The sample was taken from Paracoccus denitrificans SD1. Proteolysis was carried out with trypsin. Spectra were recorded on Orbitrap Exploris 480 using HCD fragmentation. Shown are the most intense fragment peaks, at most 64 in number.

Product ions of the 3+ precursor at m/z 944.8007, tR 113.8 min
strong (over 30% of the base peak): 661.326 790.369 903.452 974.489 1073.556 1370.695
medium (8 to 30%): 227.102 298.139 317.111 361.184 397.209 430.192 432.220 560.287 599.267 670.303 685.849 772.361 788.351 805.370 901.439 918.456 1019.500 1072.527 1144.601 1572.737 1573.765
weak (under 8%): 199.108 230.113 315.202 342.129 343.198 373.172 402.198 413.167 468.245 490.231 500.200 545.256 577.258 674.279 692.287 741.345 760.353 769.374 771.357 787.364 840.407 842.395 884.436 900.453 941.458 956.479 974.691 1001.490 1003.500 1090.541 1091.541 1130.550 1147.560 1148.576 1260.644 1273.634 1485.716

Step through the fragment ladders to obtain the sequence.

Taking the precursor at m/z 944.8007 with its charge of 3+, we get a neutral mass of 2831.380 Da.

Reading the y ions from the C-terminus, with water plus a proton (19.018) as the start:
y? 361.184: +342.166 = a gap, perhaps R + W
y? 432.220: +71.036 = A
y? 661.326: +229.106 = a gap, perhaps Q + T
y? 790.369: +129.043 = E
y? 903.452: +113.083 = L/I
y? 974.489: +71.037 = A
y? 1073.556: +99.067 = V
y? 1144.601: +71.045 = A
y? 1273.634: +129.033 = E
y? 1370.695: +97.061 = P
y? 1485.716: +115.021 = D
y? 1572.737: +87.021 = S
Spacing between the final y ion and MH+: 1259.65 = an unresolved gap

b series (read from the N-terminus; start 1.007, a proton):
b? 317.111: +316.104 = an unresolved gap
b? 430.192: +113.081 = L/I
b? 577.258: +147.066 = F
b? 692.287: +115.029 = D
b? 805.370: +113.083 = L/I
b? 918.456: +113.086 = L/I
b? 1019.500: +101.044 = T
b? 1090.541: +71.041 = A
b? 1147.560: +57.019 = G
b? 1260.644: +113.084 = L/I

That gives [316.104 Da]LFDLLTAGLSDPEAVALE[229.106 Da]A[342.166 Da]; these steps do not settle the rest. L is written for L/I.

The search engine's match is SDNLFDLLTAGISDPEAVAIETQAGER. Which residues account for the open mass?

316.104: SDN, 316.102 by calculation
229.106: TQ, 229.106 by calculation
342.166: GER, 342.165 by calculation
Total: 2831.382 Da calculated, 2831.380 Da from the precursor.

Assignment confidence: very high, 99%
Fragment assignments: internal-PE-CO = 199.108; internal-PE = 227.102; internal-TQ = 230.113; internal-PEA = 298.139; b3 = 317.111; internal-DPE = 342.129; internal-LTAG = 343.198; y3 = 361.184; internal-GISD = 373.172; internal-PEAV = 397.209; a4 = 402.198; b4-NH3 = 413.167; b4 = 430.192; y4 = 432.220; internal-PEAVA = 468.245; internal-DNLF = 490.231; b5 = 577.258; y6 = 661.326; b6-H2O = 674.279; y13++ = 685.849; b6 = 692.287; y7-H2O = 772.361; b7-H2O = 787.364; b7-NH3 = 788.351; y7 = 790.369; b7 = 805.370; b8-H2O = 900.453; y8 = 903.452; b8 = 918.456; y9-H2O = 956.479; y9 = 974.489; b9-H2O = 1001.490; b9 = 1019.500; b10-H2O = 1072.527; y10 = 1073.556; b10 = 1090.541; y11 = 1144.601; b11 = 1147.560; b12 = 1260.644; y12 = 1273.634; y13 = 1370.695; y14 = 1485.716; y15 = 1572.737